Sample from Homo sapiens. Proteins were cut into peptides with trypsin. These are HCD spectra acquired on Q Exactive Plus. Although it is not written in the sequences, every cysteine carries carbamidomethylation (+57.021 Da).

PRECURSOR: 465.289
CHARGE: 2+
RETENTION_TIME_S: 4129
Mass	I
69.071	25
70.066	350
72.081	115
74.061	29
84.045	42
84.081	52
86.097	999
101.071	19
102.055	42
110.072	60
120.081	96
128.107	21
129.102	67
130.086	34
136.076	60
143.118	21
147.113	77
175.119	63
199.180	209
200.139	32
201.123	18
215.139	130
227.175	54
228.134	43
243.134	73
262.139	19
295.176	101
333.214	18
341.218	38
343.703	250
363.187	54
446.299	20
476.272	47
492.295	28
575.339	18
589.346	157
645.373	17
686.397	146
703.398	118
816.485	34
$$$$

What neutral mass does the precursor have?
928.563 Da, found by subtracting 1.00728 from the m/z and multiplying the difference by 2.

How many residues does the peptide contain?
Residues: 8.

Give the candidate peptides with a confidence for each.
IINILTDK [99%]

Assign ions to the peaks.
86.097 -> imm(L/I), 199.180 -> a(2), 215.139 -> int. LT, 703.398 -> y(6), 147.113 -> y(1), 129.102 -> y(1)-H2O, 227.175 -> b(2), 363.187 -> y(3), 84.081 -> imm(K-NH3), 476.272 -> y(4), 228.134 -> int. IN, 341.218 -> b(3), 816.485 -> y(7), 130.086 -> y(1)-NH3, 200.139 -> int. IN-CO, 74.061 -> imm(T), 262.139 -> y(2)

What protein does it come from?
Lipopolysaccharide-responsive and beige-like anchor protein (LRBA, P50851), residues 1957 to 1964.

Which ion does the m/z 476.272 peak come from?
Peak m/z 476.272 -> y(4): the last 4 residues (LTDK), charge 1+.

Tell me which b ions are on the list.
b2 and b3.